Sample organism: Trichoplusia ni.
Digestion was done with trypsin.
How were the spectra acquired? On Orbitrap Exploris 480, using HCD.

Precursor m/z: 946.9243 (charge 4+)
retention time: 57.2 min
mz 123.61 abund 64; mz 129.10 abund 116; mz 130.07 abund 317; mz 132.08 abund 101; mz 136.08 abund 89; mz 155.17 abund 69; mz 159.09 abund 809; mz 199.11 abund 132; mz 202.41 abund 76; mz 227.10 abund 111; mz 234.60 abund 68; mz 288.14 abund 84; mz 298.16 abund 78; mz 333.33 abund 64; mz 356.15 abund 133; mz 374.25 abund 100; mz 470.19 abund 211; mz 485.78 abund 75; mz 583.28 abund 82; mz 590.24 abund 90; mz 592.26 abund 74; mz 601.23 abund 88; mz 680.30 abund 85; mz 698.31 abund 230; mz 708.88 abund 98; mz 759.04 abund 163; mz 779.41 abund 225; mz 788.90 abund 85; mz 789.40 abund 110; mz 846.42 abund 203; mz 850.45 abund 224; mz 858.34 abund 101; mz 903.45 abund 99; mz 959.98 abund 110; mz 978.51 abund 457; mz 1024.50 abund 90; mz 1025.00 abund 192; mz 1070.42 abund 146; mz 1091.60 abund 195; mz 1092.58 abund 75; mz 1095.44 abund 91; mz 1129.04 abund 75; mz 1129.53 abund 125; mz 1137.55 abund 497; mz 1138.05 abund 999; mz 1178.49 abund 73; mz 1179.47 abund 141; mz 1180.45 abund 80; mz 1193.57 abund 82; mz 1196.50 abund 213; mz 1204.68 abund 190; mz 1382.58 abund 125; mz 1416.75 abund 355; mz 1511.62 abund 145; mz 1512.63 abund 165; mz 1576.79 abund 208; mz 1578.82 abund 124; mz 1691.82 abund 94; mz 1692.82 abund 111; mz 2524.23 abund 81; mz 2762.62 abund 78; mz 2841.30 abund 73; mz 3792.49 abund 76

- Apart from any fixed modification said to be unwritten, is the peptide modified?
  Yes. Reportable: carbamidomethylation on C19.

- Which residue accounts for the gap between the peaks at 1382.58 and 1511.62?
  Peak-to-peak difference 129.04; matches glutamate (E), residue mass 129.04.

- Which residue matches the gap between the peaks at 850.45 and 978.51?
  The two peaks differ by 128.06; this matches glutamine (Q), residue mass 128.06.

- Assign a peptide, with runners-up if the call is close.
  WKGYSDEDNTWEPEENLDC[Carbamidomethyl]PDLIQAFEEARK
Probability correct: 0.99

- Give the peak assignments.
  374.25 y3; 779.41 y6; 850.45 y7; 978.51 y8; 1091.60 y9; 1204.68 y10; 1416.75 y12; 708.88 y12^2+; 1576.79 y13; 788.90 y13^2+; 1691.82 y14; 846.42 y14^2+; 959.98 y16^2+; 1024.50 y17^2+; 1137.55 y19^2+; 1095.44 b9; 1196.50 b10; 1382.58 b11; 1511.62 b12; 129.10 y1-H2O; 1129.04 y19-NH3^2+; 1193.57 y20-NH3^2+; 298.16 b2-NH3; 1178.49 b10-H2O; 1179.47 b10-NH3; 590.24 b10-NH3^2+; 199.11 int(EP-CO); 227.10 int(EP); 288.14 int(TW); 356.15 int(EPE); 470.19 int(PEEN); 583.28 int(PEENL); 698.31 int(PEENLD); 136.08 imm Y; 159.09 imm W; 789.40 y13^2+ 13C; 1025.00 y17^2+ 13C; 1129.53 y19-NH3^2+ 13C; 1138.05 y19^2+ 13C; 1512.63 b12 13C; 1692.82 y14 13C

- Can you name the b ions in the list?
  b9, b10, b11 and b12.